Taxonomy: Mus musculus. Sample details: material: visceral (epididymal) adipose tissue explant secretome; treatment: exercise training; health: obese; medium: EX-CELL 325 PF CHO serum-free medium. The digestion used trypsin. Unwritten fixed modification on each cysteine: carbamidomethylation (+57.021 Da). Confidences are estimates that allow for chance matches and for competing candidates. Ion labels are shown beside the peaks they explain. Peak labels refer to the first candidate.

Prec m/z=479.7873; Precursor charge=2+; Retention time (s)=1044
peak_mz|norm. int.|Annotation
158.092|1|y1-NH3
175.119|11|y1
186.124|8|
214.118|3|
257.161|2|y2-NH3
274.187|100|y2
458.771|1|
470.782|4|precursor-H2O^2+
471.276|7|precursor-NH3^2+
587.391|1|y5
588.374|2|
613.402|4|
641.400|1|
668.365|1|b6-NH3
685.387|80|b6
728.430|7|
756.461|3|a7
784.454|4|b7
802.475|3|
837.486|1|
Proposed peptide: DQKVLTVR
Estimated probability: 40%